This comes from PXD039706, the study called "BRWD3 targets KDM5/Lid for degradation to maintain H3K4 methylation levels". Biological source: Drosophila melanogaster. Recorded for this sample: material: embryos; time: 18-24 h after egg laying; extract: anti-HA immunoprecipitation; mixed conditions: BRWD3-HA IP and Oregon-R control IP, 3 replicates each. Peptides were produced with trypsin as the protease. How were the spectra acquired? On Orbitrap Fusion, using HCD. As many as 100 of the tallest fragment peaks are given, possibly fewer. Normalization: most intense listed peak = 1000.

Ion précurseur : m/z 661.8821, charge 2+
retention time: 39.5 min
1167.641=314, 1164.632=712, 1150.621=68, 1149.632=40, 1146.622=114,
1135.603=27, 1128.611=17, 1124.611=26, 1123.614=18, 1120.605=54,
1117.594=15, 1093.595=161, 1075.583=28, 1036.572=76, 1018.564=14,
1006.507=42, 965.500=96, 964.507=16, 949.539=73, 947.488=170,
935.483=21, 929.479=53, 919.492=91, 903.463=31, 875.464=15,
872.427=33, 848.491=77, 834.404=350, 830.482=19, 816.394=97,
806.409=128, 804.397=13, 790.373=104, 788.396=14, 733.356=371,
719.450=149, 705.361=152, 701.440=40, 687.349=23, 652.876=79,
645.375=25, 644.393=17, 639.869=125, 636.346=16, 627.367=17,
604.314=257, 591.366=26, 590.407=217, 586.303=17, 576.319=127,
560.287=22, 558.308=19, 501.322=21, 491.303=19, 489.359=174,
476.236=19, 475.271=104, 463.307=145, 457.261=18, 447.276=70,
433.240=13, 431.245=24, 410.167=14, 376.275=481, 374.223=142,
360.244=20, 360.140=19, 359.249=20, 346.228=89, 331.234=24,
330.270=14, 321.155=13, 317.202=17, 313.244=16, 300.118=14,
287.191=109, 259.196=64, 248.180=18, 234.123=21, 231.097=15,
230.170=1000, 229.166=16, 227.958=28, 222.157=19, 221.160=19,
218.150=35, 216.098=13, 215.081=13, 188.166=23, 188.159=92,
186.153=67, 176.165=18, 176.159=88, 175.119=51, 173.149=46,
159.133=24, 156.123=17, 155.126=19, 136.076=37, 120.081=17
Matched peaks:
y1 +K(tmt)	376.275
y2 +L	489.359
y3 +T	590.407
y4 +E	719.450
y5 +E	848.491
y6 +T	949.539
y7 +S	1036.572
b1 +(tmt)-G	287.191
b2 +S	374.223
b3 +T	475.271
b4 +E	604.314
b5 +E	733.356
b6 +T	834.404
b7 +L	947.488
y1-NH3	359.249
y4-H2O	701.440
y5-H2O	830.482
y7-H2O	1018.564
b3-H2O	457.261
b4-H2O	586.303
b6-H2O	816.394
b7-H2O	929.479
a1	259.196
a2	346.228
a3	447.276
a4	576.319
a5	705.361
a6	806.409
a7	919.492
precursor-H2O++	652.876
TE internal	231.097
TEE internal	360.140
cleaved tag	230.170
Assignment: (tmt)-GSTEETLK(tmt)
Probability: 0.99
Competing matches: none close
Elemental formula: C51[13C]8H101N11[15N]2O20
Monoisotopic mass: 1321.7495 Da
Precursor error: +0.1 ppm
Matched intensity: 59%
Bond coverage: 7 of 7
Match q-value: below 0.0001
Residues the ladder does not order: none